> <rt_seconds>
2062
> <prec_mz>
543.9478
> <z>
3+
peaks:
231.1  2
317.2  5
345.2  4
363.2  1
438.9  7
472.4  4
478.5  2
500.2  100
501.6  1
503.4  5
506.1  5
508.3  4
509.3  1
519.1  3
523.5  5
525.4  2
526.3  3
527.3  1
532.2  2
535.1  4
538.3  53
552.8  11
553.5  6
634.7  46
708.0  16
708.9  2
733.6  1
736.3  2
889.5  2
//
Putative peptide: GGTFYVEPAERYIK
Estimated probability: 0.90
Modified residues: none | Chemical formula: C76H112N18O22 | Monoisotopic mass: 1628.8199 Da | Mass error: +1.0 ppm | Intensity explained: 85% | Backbone bonds with an ion: 6 of 13 | Precursor neutral mass: 1628.822 Da | Order not shown by the fragments: P8-K14
Peak identities:
345.2 → b4-H2O
438.9 → y7^2
472.4 → y11^3
500.2 → y12-H2O^3
503.4 → y8^2
506.1 → y12^3
508.3 → b5-H2O
509.3 → b5-H2O isotope
538.3 → precursor-H2O^3
552.8 → y9^2
634.7 → y10^2
708.0 → y11^2

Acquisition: The sample: run type: standard; material: synthetic tryptic peptide pool. Instrument = Orbitrap Fusion ETD; fragmentation = CID. Fragment m/z values are accurate only to about 0.5. No biological sample was used; the peptides were synthesised.